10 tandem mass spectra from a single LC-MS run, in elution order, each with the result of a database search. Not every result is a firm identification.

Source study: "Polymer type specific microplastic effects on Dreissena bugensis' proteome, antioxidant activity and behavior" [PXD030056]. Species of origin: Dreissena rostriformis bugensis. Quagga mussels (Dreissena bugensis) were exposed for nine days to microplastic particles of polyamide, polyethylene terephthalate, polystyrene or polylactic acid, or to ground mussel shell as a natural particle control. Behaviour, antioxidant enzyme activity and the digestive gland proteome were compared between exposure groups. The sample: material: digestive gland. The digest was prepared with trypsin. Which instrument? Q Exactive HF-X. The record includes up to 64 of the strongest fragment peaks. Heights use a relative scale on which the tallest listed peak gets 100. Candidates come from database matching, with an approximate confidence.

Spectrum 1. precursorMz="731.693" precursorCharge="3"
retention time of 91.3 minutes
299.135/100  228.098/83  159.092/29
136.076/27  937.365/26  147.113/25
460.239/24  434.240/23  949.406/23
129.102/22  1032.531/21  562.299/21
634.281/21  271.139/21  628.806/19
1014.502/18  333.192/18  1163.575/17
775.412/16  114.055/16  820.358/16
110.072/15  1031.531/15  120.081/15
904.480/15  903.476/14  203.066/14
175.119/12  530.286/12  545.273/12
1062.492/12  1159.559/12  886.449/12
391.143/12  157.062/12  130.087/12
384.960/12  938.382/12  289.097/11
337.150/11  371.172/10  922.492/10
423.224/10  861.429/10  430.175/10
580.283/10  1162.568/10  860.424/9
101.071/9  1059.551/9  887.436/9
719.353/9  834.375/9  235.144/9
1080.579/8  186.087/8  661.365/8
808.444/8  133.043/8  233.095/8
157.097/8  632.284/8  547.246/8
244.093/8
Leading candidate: SDENNEFVVVHNGIITNYK selected as M+1, high
Assignments:
110.072 immonium H
120.081 immonium F
129.102 y1-H2O
130.087 y1-NH3
136.076 immonium Y
147.113 y1
203.066 b2
530.286 y9++
808.444 y7
904.480 y8-H2O
922.492 y8
1059.551 y9

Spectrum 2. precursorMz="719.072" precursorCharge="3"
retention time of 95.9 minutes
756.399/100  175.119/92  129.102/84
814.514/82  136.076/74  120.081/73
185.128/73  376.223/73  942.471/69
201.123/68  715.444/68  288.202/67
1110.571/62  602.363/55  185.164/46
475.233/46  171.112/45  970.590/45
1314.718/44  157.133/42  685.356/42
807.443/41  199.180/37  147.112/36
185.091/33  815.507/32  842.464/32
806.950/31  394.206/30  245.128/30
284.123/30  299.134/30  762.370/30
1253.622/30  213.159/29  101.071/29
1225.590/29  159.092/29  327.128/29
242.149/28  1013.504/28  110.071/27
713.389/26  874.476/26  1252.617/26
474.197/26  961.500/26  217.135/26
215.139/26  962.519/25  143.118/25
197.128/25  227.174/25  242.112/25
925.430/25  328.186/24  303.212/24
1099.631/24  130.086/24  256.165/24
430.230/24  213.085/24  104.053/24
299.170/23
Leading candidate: LGSTAIGIQSNE(me)GVVLAVEKR, moderate
Assignments:
101.071 immonium Q
143.118 a2
171.112 b2
175.119 y1
242.149 int AIG
256.165 int GVV
299.170 int GIQ
303.212 y2
430.230 b5
602.363 y5
713.389 parent-NH3+++
715.444 y6
806.950 y15++
814.514 y7
970.590 y9
1225.590 b13-NH3
1314.718 y12

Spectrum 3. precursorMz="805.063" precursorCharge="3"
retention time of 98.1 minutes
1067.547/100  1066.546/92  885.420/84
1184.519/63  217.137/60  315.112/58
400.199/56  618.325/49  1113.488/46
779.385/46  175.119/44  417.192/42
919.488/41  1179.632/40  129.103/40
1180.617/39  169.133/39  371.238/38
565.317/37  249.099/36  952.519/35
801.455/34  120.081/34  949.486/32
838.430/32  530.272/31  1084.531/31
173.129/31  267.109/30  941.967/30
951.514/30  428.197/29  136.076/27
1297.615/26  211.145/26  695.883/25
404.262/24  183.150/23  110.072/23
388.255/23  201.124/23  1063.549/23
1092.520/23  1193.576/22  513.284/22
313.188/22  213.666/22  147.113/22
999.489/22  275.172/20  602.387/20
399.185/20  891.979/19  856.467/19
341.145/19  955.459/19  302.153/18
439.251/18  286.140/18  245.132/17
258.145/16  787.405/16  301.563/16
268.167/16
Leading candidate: IMGLDLPDGGHLTHGFMTDTKR selected as M+1, very high
Assignments:
110.072 immonium H
120.081 immonium F
175.119 y1
217.137 a2
245.132 b2
286.140 int GLD
302.153 b3
404.262 y3
530.272 b5
779.385 y14++
885.420 y16++
941.967 y17++
955.459 y8
999.489 y18++
1084.531 y20++
1092.520 y9
1193.576 y10

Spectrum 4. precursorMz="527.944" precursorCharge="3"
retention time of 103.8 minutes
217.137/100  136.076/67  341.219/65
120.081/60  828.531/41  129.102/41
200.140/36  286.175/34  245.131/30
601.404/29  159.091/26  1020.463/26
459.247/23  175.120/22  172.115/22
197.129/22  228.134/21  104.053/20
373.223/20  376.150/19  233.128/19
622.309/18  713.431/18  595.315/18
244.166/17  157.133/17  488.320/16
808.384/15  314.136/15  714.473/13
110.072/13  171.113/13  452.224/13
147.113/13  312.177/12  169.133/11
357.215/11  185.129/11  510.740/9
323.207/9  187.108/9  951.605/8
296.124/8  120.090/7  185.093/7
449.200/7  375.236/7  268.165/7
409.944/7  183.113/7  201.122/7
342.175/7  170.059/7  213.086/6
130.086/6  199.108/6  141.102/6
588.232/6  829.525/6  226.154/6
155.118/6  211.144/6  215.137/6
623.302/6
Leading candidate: MIFPTDYPFKPPK selected as M+1, very high
Assignments:
104.053 immonium M
120.081 immonium F
129.102 y1-H2O
130.086 y1-NH3
136.076 immonium Y
147.113 y1
171.113 y3++
217.137 a2
226.154 y2-H2O
244.166 y2
245.131 b2
296.124 int PTD-H2O
314.136 int PTD
323.207 y3-H2O
341.219 y3
357.215 y6++
373.223 int PFK
376.150 int DYP
595.315 y10++
713.431 y6

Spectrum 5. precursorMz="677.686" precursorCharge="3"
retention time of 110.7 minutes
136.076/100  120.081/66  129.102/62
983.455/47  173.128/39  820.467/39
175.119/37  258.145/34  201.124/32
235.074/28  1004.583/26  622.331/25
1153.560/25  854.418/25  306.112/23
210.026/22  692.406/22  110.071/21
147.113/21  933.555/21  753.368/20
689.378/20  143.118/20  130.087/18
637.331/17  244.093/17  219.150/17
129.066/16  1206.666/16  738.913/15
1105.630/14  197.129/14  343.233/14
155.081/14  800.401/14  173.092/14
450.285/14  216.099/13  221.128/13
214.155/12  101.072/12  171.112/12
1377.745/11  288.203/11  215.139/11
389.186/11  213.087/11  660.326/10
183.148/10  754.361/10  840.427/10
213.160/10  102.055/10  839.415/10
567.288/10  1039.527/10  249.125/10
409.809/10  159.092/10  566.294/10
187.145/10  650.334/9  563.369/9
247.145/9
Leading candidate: M(ox)SATFVGNTTAIQEIFKR selected as M+1, very high
Assignments:
101.072 immonium Q
102.055 immonium E
120.081 immonium F
175.119 y1
235.074 b2
306.112 b3
450.285 y3
563.369 y4
689.378 y12++
692.406 y5
738.913 y13++
820.467 y6
933.555 y7
1004.583 y8
1105.630 y9
1206.666 y10
1377.745 y12

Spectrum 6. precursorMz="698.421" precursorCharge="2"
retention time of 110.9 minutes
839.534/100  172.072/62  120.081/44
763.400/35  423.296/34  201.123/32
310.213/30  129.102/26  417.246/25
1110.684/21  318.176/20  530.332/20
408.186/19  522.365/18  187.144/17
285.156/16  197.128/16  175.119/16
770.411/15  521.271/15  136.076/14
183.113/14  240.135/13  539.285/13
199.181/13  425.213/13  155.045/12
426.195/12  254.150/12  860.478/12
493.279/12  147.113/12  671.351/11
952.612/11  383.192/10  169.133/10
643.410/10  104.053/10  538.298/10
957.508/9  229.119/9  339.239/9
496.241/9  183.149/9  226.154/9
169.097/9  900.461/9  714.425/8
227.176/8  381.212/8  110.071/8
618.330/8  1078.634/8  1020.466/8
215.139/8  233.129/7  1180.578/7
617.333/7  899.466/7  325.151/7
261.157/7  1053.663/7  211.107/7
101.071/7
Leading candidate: GNIGTIPVILVGNK selected as M+1, very high
Assignments:
129.102 y1-H2O
147.113 y1
155.045 b2-NH3
172.072 b2
261.157 y2
285.156 b3
310.213 int IPV
318.176 y3
325.151 b4-NH3
417.246 y4
423.296 int IPVI
425.213 b5-H2O
426.195 b5-NH3
522.365 int PVILV
530.332 y5
538.298 b6-H2O
539.285 b6-NH3
643.410 y6
839.534 y8
952.612 y9
1053.663 y10
1110.684 y11

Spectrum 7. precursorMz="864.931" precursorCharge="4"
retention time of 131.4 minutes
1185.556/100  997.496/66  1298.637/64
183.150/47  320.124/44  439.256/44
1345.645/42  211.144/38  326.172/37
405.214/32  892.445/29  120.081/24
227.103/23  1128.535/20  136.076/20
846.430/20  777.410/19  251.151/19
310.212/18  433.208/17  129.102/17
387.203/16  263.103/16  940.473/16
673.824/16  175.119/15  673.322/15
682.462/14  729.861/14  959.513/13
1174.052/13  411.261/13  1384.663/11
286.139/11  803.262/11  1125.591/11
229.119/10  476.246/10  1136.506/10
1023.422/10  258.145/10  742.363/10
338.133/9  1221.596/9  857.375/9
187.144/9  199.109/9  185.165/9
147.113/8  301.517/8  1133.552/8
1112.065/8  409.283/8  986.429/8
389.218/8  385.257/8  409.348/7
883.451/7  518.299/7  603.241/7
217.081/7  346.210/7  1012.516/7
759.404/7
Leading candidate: YASIC(cam)QQN(deam)GLVPIVEPEVLPDGTHDLYTAQK, moderate / YASIC(cam)Q(deam)QNGLVPIVEPEVLPDGTHDLYTAQK, very low / YASIC(cam)QQ(deam)NGLVPIVEPEVLPDGTHDLYTAQK, very low
Too few site-determining ions to place the modification firmly.
Assignments for the leading candidate:
129.102 y1-H2O
136.076 immonium Y
147.113 y1
258.145 y2-NH3
286.139 int N(deam)GL
310.212 int LVP
326.172 int VEP
346.210 y3
409.283 int VPIV
439.256 int PIVE
673.322 y12++
673.824 y12++ M+1
729.861 y13++
883.451 y16-H2O++
892.445 y16++
997.496 y18-H2O++
1023.422 b9
1133.552 y10
1136.506 b10
1345.645 y12

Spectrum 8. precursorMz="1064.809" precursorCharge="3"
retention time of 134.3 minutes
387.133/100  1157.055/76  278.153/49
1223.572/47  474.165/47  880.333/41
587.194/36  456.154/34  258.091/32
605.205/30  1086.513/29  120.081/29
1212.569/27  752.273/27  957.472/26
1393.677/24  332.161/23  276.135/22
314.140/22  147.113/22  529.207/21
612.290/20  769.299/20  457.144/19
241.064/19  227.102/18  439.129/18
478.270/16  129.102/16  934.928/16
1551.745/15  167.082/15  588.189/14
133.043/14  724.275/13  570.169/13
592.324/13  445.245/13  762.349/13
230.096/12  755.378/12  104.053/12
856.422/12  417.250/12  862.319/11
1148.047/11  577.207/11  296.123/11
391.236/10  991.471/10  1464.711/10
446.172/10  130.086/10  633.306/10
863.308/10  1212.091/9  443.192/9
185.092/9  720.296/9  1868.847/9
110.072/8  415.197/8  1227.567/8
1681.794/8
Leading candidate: unknown

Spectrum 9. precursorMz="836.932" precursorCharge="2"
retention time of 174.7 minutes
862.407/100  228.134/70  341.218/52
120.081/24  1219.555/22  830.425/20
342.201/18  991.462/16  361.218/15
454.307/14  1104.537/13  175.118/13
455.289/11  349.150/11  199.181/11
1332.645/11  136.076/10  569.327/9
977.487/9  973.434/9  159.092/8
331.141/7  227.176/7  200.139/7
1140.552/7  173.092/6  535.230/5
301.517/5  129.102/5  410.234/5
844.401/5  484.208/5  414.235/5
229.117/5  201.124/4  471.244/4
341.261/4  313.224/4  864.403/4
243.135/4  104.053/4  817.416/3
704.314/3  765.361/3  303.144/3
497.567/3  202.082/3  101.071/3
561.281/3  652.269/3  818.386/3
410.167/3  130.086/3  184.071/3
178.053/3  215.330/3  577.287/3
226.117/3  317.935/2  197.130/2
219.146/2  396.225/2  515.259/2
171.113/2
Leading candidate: (carb)-AILLDLEPGTMDSVR, high
Assignments:
104.053 immonium M
175.118 y1
199.181 int IL-CO
200.139 a2
201.124 int LD-CO
227.176 int IL
228.134 b2
229.117 int LD
243.135 int LE
313.224 a3
341.218 b3
342.201 int LLD
361.218 y3
454.307 b4
455.289 int ILLD
471.244 int LDLE
569.327 b5
765.361 y7
844.401 y8-H2O
862.407 y8
973.434 y9-H2O
991.462 y9
1104.537 y10
1219.555 y11
1332.645 y12

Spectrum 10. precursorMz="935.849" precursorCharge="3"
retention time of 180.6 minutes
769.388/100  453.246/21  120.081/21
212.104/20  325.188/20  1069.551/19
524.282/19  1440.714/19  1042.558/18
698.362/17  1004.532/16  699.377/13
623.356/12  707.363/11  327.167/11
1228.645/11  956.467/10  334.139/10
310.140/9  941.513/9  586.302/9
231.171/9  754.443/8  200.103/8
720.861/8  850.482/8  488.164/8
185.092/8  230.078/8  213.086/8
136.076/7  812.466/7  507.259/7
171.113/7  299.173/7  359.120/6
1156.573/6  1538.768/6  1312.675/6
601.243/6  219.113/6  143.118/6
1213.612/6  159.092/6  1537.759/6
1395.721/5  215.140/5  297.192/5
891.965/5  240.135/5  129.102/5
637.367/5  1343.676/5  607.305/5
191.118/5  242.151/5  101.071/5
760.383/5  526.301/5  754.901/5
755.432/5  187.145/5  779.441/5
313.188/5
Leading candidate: NDEELNKLLSGVTIAQGGVLPNIQAVL, very high
Assignments:
101.071 immonium Q
230.078 b2
231.171 y2
299.173 int QAV
313.188 int IAQ
325.188 int LPN
359.120 b3
453.246 int PNIQ
488.164 b4
524.282 int PNIQA
601.243 b5
607.305 b11++
698.362 b13-H2O++
707.363 b13++
754.443 y7
754.901 b14-H2O++
891.965 b17++
956.467 b8
1069.551 b9
1156.573 b10
1213.612 b11
1312.675 b12
1395.721 b13-H2O